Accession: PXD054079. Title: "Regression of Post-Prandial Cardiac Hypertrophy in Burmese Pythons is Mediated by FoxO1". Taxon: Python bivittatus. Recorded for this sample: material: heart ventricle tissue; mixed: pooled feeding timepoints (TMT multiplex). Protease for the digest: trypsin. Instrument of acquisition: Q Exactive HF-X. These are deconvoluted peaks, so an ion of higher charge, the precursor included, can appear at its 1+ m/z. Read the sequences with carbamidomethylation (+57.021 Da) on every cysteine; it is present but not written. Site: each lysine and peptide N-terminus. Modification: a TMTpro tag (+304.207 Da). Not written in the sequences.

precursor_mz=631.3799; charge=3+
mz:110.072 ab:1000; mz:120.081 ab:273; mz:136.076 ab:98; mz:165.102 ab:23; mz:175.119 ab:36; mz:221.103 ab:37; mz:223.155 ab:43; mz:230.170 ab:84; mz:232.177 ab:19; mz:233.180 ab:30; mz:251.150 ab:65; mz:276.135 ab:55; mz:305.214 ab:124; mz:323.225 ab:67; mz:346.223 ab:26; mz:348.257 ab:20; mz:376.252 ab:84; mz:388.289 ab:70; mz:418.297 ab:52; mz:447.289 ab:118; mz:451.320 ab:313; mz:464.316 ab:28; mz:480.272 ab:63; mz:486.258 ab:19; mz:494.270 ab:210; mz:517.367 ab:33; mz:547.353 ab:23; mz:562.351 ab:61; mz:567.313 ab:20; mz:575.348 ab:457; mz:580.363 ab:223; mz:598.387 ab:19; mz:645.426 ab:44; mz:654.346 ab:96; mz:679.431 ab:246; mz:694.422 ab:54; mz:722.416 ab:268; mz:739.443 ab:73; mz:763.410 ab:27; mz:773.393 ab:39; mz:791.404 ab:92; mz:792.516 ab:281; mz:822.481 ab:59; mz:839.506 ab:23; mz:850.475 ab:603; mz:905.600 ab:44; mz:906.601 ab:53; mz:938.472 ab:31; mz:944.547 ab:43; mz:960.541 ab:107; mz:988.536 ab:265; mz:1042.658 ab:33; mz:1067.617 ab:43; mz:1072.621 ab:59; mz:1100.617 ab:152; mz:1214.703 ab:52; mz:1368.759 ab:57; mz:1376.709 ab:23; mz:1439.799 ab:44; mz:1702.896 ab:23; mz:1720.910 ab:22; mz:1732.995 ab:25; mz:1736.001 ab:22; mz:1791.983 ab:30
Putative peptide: IVQHGLDFVQK
Posterior probability: 99%
PTMs: only the fixed ones
Chemical formula: C75[13C]14H144N18[15N]4O22
Theoretical neutral mass: 1891.1177 Da
Error: +0.1 ppm
Matched intensity: 30%
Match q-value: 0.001
Observed mass: 1891.118 Da
Order not fixed by the main ion series: H4-G5, L6-D7, F8-Q10
What each peak is:
mz:110.072 ab:1000 imm H; mz:120.081 ab:273 imm F; mz:136.076 ab:98 unassigned; mz:165.102 ab:23 unassigned; mz:175.119 ab:36 unassigned; mz:221.103 ab:37 unassigned; mz:223.155 ab:43 unassigned; mz:230.170 ab:84 unassigned; mz:232.177 ab:19 unassigned; mz:233.180 ab:30 unassigned; mz:251.150 ab:65 unassigned; mz:276.135 ab:55 unassigned; mz:305.214 ab:124 intact tag; mz:323.225 ab:67 unassigned; mz:346.223 ab:26 unassigned; mz:348.257 ab:20 unassigned; mz:376.252 ab:84 unassigned; mz:388.289 ab:70 unassigned; mz:418.297 ab:52 b1; mz:447.289 ab:118 unassigned; mz:451.320 ab:313 y1; mz:464.316 ab:28 unassigned; mz:480.272 ab:63 unassigned; mz:486.258 ab:19 unassigned; mz:494.270 ab:210 unassigned; mz:517.367 ab:33 b2; mz:547.353 ab:23 unassigned; mz:562.351 ab:61 y2-17; mz:567.313 ab:20 unassigned; mz:575.348 ab:457 unassigned; mz:580.363 ab:223 unassigned; mz:598.387 ab:19 unassigned; mz:645.426 ab:44 b3; mz:654.346 ab:96 unassigned; mz:679.431 ab:246 unassigned; mz:694.422 ab:54 unassigned; mz:722.416 ab:268 unassigned; mz:739.443 ab:73 unassigned; mz:763.410 ab:27 unassigned; mz:773.393 ab:39 unassigned; mz:791.404 ab:92 unassigned; mz:792.516 ab:281 unassigned; mz:822.481 ab:59 b5-17; mz:839.506 ab:23 b5; mz:850.475 ab:603 unassigned; mz:905.600 ab:44 unassigned; mz:906.601 ab:53 unassigned; mz:938.472 ab:31 unassigned; mz:944.547 ab:43 unassigned; mz:960.541 ab:107 unassigned; mz:988.536 ab:265 unassigned; mz:1042.658 ab:33 unassigned; mz:1067.617 ab:43 b7; mz:1072.621 ab:59 unassigned; mz:1100.617 ab:152 unassigned; mz:1214.703 ab:52 unassigned; mz:1368.759 ab:57 unassigned; mz:1376.709 ab:23 unassigned; mz:1439.799 ab:44 unassigned; mz:1702.896 ab:23 unassigned; mz:1720.910 ab:22 unassigned; mz:1732.995 ab:25 unassigned; mz:1736.001 ab:22 unassigned; mz:1791.983 ab:30 unassigned